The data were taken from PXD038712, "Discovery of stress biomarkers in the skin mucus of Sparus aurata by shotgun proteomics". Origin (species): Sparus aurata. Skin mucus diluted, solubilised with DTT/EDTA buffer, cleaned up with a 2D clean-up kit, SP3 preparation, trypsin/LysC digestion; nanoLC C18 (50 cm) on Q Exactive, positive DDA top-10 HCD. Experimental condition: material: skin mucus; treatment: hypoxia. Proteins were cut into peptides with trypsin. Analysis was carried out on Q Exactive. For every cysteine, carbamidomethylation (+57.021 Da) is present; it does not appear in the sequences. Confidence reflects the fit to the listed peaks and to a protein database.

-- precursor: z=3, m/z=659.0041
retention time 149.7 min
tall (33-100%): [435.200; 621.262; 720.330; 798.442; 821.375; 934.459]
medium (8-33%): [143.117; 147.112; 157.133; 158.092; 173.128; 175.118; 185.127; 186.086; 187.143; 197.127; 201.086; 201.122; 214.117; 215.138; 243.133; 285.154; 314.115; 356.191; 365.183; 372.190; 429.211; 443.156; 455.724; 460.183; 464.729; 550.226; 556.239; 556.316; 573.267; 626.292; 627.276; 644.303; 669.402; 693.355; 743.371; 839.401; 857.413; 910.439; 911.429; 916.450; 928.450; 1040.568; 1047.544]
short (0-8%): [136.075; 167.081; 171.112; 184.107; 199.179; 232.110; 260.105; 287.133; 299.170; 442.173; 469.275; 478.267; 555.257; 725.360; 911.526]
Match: QMAEIAVNAILTVADMER
Probability correct: 99%
Modifications: none
Cleavages seen: 14 of 17
Protein: T-complex protein 1 subunit epsilon (CCT5, A0A671XH78)
Residues: 184-201
Precursor neutral mass: 1973.990 Da
Residues whose order the peaks leave open: Q1-M2, A3-E4, M16-E17
Fragment ions: 821.375 [y7] | 934.459 [y8] | 621.262 [y5] | 720.330 [y6] | 435.200 [y3] | 175.118 [y1] | 644.303 [b6] | 550.226 [y4] | 911.429 [b9-17] | 928.450 [b9] | 743.371 [b7] | 214.117 [int. VN] | 201.086 [int. AE] | 1047.544 [y9] | 215.138 [int. LT] | 173.128 [int. TV-28] | 857.413 [b8] | 185.127 [int. IA] | 693.355 [y13-17(2+)] | 443.156 [b4-17] | 910.439 [b9-18] | 285.154 [int. AVN] | 157.133 [int. IA-28] | 626.292 [b6-18] | 916.450 [y8-18] | 627.276 [b6-17] | 201.122 [int. TV] | 187.143 [int. LT-28] | 573.267 [b5] | 356.191 [int. AVNA] | 197.127 [int. LT-18] | 186.086 [int. NA] | 158.092 [y1-17] | 243.133 [int. EI] | 839.401 [b8-18] | 460.183 [b4] | 314.115 [b3-17] | 556.239 [b5-17] | 143.117 [int. AV-28] | 299.170 [int. NAI] | 287.133 [y2-17] | 725.360 [b7-18] | 171.112 [int. AV] | 260.105 [b2] | 442.173 [b4-18] | 555.257 [b5-18] | 232.110 [a2]